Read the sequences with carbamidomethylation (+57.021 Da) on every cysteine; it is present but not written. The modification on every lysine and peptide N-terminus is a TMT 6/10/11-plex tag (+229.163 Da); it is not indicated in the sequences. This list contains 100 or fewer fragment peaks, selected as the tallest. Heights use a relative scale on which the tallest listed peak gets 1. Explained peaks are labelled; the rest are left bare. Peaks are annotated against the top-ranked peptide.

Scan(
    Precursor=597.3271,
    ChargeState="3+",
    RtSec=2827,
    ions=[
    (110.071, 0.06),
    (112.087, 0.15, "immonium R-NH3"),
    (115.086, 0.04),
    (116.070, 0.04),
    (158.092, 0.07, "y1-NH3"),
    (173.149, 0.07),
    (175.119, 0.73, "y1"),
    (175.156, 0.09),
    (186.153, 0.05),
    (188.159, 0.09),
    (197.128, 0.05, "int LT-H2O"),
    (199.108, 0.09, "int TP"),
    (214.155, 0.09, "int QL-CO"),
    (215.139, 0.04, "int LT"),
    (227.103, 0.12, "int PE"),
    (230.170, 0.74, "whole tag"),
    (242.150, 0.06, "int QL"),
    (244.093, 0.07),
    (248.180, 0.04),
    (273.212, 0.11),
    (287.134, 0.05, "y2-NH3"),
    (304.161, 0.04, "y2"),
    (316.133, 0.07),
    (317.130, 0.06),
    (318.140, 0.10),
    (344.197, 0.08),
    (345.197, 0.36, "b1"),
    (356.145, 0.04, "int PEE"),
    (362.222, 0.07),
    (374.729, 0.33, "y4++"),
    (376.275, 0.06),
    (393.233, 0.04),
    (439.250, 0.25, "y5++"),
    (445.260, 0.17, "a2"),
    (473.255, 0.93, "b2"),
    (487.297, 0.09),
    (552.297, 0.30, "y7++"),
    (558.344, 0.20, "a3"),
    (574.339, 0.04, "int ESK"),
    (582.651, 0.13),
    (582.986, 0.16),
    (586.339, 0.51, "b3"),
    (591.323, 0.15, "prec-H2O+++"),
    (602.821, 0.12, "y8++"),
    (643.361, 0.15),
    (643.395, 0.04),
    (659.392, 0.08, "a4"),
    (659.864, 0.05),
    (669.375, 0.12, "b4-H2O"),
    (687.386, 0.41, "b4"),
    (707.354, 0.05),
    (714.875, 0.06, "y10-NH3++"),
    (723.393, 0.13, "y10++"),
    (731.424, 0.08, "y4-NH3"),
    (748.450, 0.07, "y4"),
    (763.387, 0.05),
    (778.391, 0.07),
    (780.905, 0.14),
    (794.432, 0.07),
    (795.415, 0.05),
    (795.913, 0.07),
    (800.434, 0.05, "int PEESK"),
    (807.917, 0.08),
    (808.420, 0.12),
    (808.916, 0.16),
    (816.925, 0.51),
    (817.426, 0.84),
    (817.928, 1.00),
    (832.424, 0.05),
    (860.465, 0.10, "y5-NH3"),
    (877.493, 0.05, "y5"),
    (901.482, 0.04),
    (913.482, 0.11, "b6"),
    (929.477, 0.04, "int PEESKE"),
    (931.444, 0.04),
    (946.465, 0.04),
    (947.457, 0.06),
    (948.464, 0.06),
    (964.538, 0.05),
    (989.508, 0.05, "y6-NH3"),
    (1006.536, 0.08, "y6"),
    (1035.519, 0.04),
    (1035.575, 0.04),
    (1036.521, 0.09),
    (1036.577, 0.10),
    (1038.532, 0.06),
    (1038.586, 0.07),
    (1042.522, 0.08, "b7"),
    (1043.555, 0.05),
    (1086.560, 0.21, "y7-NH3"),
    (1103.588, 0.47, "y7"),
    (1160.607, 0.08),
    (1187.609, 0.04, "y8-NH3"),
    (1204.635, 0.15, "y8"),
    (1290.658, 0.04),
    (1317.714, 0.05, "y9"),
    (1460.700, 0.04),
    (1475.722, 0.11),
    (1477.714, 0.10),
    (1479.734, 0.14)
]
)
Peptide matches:
1. DQLTPEESKER - confident
Modifications: only the fixed ones; Molecular formula: C70[13C]8H130N18[15N]2O27; Calculated mass: 1788.9623 Da; Intensity explained: 56%; Bonds covered: 9 of 10; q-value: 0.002; Taxon: Homo sapiens; Observed mass: 1788.959 Da; Order taken from the database: S8-K9

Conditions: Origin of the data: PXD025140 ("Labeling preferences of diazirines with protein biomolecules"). The sample under study is from Homo sapiens. Cleavage enzyme: trypsin. Fragmentation was carried out by HCD, with Orbitrap Fusion as the instrument.